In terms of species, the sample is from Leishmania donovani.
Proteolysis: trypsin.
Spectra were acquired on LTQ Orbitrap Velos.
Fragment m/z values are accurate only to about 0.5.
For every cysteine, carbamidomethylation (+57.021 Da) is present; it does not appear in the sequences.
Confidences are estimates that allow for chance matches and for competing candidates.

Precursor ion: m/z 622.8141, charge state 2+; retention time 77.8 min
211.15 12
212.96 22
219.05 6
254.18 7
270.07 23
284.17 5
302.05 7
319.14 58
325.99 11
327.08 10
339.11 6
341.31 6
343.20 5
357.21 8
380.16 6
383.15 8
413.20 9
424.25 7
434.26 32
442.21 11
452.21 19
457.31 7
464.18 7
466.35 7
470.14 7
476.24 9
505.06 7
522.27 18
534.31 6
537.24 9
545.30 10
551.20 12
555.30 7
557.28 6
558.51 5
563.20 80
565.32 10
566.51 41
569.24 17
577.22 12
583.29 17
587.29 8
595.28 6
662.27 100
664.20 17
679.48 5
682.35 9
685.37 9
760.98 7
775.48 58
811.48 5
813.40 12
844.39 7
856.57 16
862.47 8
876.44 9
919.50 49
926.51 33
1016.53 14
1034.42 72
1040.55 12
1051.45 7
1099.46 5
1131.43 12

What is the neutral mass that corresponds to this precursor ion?
That works out to 1243.614 Da: (m/z − 1.00728) × 2.

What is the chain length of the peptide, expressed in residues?
Residues: 12.

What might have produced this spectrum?
LPDGSLVEDGSR (high)

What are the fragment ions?
m/z 319.14: y3
m/z 434.26: y4
m/z 563.20: y5
m/z 662.27: y6
m/z 775.48: y7
m/z 862.47: y8
m/z 919.50: y9
m/z 1034.42: y10
m/z 1131.43: y11
m/z 566.51: y11^2
m/z 211.15: b2
m/z 325.99: b3
m/z 383.15: b4
m/z 470.14: b5
m/z 583.29: b6
m/z 682.35: b7
m/z 811.48: b8
m/z 926.51: b9
m/z 302.05: y3-NH3
m/z 545.30: y5-H2O
m/z 844.39: y8-H2O
m/z 1016.53: y10-H2O
m/z 452.21: b5-H2O
m/z 565.32: b6-H2O
m/z 664.20: b7-H2O
m/z 442.21: a5
m/z 555.30: a6